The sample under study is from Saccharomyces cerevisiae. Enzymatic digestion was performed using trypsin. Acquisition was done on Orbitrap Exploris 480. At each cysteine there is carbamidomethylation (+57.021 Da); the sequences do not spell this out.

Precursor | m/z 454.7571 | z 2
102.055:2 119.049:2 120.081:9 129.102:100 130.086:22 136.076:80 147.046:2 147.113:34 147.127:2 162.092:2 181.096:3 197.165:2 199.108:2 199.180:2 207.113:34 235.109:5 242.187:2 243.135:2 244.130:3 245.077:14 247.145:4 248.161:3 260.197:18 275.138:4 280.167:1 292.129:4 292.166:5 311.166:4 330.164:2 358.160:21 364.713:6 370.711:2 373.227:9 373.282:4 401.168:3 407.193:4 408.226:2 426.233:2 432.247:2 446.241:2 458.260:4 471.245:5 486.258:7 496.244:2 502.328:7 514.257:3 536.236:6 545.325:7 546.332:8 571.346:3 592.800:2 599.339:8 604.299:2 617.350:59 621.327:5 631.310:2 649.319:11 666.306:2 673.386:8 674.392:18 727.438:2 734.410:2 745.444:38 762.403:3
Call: YKEEVIK (0.50); or KYEEVIK (0.15)
Measured neutral mass: 907.500 Da
Marked peaks for the first candidate:
ion	m/z
y1+	147.113
y2+	260.197
y5+	617.350
y6+	745.444
y6++	373.227
b2+	292.166
b5+	649.319
b6+	762.403
y1-H2O+	129.102
y1-NH3+	130.086
y2-H2O+	242.187
y5-H2O+	599.339
y6-H2O+	727.438
y6-NH3++	364.713
b2-NH3+	275.138
b5-H2O+	631.310
a5+	621.327
a6+	734.410
parent-NH3++	446.241
internal EEV	358.160
internal EEVI	471.245
internal KEEV	486.258
Imm-E	102.055
Imm-Y	136.076